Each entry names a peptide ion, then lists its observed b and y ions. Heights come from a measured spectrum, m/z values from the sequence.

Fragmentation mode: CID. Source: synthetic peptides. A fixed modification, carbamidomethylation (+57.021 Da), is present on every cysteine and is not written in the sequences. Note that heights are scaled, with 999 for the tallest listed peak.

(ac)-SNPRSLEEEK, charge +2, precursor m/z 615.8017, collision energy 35
	mass = 276.1554, i = 230, assignment = y2
	mass = 324.1660, i = 10, assignment = y5²⁺
	mass = 405.1980, i = 90, assignment = y3
	mass = 413.7063, i = 10, assignment = b7²⁺
	mass = 494.2589, i = 270, assignment = y8²⁺
	mass = 497.2467, i = 60, assignment = b4
	mass = 534.2406, i = 70, assignment = y4
	mass = 542.7489, i = 50, assignment = b9²⁺
	mass = 551.2804, i = 110, assignment = y9²⁺
	mass = 584.2787, i = 50, assignment = b5
	mass = 647.3246, i = 30, assignment = y5
	mass = 697.3628, i = 130, assignment = b6
	mass = 734.3567, i = 80, assignment = y6
	mass = 826.4053, i = 549, assignment = b7
	mass = 955.4479, i = 999, assignment = b8
	mass = 987.5106, i = 80, assignment = y8
	mass = 1084.4906, i = 509, assignment = b9
	mass = 1101.5535, i = 20, assignment = y9

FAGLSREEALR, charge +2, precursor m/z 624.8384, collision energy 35
	mass = 175.1190, i = 50, assignment = y1
	mass = 219.1128, i = 210, assignment = b2
	mass = 276.1343, i = 340, assignment = b3
	mass = 288.2030, i = 70, assignment = y2
	mass = 316.6794, i = 10, assignment = b6²⁺
	mass = 359.2401, i = 879, assignment = y3
	mass = 387.2169, i = 30, assignment = y6²⁺
	mass = 389.2183, i = 30, assignment = b4
	mass = 430.7329, i = 150, assignment = y7²⁺
	mass = 445.7220, i = 30, assignment = b8²⁺
	mass = 476.2504, i = 20, assignment = b5
	mass = 481.2405, i = 10, assignment = b9²⁺
	mass = 487.2749, i = 60, assignment = y8²⁺
	mass = 488.2827, i = 639, assignment = y4
	mass = 515.7856, i = 240, assignment = y9²⁺
	mass = 537.7825, i = 20, assignment = b10²⁺
	mass = 551.3042, i = 160, assignment = y10²⁺
	mass = 617.3253, i = 250, assignment = y5
	mass = 632.3515, i = 80, assignment = b6
	mass = 761.3940, i = 450, assignment = b7
	mass = 773.4265, i = 20, assignment = y6
	mass = 860.4584, i = 30, assignment = y7
	mass = 890.4366, i = 999, assignment = b8
	mass = 961.4738, i = 420, assignment = b9
	mass = 1030.5640, i = 40, assignment = y9
	mass = 1074.5579, i = 939, assignment = b10

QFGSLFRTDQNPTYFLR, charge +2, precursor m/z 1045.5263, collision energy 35
	mass = 435.2714, i = 43, assignment = y3
	mass = 526.7616, i = 43, assignment = b9²⁺
	mass = 577.2855, i = 22, assignment = y9²⁺
	mass = 598.3348, i = 65, assignment = y4
	mass = 647.8124, i = 22, assignment = b11²⁺
	mass = 680.3402, i = 43, assignment = b6
	mass = 699.3824, i = 65, assignment = y5
	mass = 705.8599, i = 43, assignment = y11²⁺
	mass = 746.8626, i = 65, assignment = b13²⁺
	mass = 779.3940, i = 109, assignment = y12²⁺
	mass = 796.4352, i = 434, assignment = y6
	mass = 828.3943, i = 43, assignment = b14²⁺
	mass = 836.4413, i = 152, assignment = b7
	mass = 879.4521, i = 109, assignment = y14²⁺
	mass = 901.9285, i = 65, assignment = b15²⁺
	mass = 907.9628, i = 152, assignment = y15²⁺
	mass = 910.4781, i = 348, assignment = y7
	mass = 937.4890, i = 130, assignment = b8
	mass = 958.4705, i = 152, assignment = b16²⁺
	mass = 981.4971, i = 478, assignment = y16²⁺
	mass = 1038.5367, i = 999, assignment = y8
	mass = 1052.5160, i = 956, assignment = b9
	mass = 1153.5636, i = 152, assignment = y9
	mass = 1180.5746, i = 65, assignment = b10
	mass = 1254.6113, i = 217, assignment = y10
	mass = 1294.6174, i = 174, assignment = b11
	mass = 1410.7124, i = 22, assignment = y11
	mass = 1655.7812, i = 22, assignment = b14
	mass = 1915.9337, i = 65, assignment = b16